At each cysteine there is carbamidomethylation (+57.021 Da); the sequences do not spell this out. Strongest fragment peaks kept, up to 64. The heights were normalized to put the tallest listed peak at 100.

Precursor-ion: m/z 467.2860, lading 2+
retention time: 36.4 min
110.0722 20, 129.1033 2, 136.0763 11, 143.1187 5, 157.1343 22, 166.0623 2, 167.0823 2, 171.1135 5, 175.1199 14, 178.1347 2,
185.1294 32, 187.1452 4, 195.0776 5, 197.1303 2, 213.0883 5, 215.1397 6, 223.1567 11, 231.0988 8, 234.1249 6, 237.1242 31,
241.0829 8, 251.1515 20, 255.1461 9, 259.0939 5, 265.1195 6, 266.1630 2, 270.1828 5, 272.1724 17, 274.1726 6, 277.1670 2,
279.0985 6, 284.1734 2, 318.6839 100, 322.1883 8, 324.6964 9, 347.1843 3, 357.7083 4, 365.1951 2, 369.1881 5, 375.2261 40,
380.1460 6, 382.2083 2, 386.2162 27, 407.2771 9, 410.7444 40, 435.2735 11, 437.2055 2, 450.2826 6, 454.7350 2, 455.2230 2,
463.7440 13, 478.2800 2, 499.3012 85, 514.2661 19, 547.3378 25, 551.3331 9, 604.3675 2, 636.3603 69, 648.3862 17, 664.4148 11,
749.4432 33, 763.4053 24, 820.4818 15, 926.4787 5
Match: IALHLNPR [0.70]; or IALHINPR [0.25]
Neutral mass: 932.557 Da
Fragment annotation (best match): 110.0722: immonium H | 157.1343: a2 | 175.1199: y1 | 185.1294: b2 | 223.1567: internal LH-CO | 251.1515: internal LH | 255.1461: y2-NH3 | 272.1724: y2 | 318.6839: y5²⁺ | 322.1883: internal ALH | 365.1951: internal HLN | 369.1881: y3-NH3 | 375.2261: y6²⁺ | 386.2162: y3 | 407.2771: a4 | 410.7444: y7²⁺ | 435.2735: b4 | 478.2800: internal LHLN | 499.3012: y4 | 636.3603: y5 | 749.4432: y6 | 820.4818: y7
Another precursor seems to contribute: EEITYDTPFKR [z=3] - 259.0939: b2 | 450.2826: y3 | 547.3378: y4 | 648.3862: y5 | 926.4787: y7

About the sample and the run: The biological source of the sample is Homo sapiens. Note that fragmentation was by HCD.